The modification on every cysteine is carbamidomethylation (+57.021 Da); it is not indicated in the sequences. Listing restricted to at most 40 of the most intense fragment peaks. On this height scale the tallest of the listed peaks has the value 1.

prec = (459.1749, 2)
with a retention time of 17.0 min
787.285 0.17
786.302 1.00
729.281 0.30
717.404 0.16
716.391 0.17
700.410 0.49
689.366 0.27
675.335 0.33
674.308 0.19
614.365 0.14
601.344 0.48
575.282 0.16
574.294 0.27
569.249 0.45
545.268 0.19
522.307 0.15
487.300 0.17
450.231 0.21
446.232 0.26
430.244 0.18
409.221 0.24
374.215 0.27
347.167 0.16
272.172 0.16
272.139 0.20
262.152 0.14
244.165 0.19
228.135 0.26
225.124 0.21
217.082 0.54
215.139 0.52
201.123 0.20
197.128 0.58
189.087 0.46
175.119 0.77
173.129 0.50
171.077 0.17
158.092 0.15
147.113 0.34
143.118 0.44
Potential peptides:
  MGCCFSR [confident]
PTMs: only the fixed ones
Chemical formula: C35H56N12O11S3
Calculated mass: 916.3354 Da
Precursor error: -0.1 ppm
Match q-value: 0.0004
Source protein: Glycoprotein hormones alpha chain (CGA, P01217)
Protein's organism: Bos taurus
Neutral mass: 916.335 Da
Residues whose order the peaks leave open: none
Peak annotations: y1 at 175.119, y2 at 262.152, y3 at 409.221, y4 at 569.249, y5 at 729.281, y6 at 786.302, y1-NH3 at 158.092

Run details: The sample material stems from Bos taurus. Conditions of this sample: material: anterior pituitary; time: 21 weeks of age. Protease used: trypsin. Acquisition: HCD on Q Exactive HF.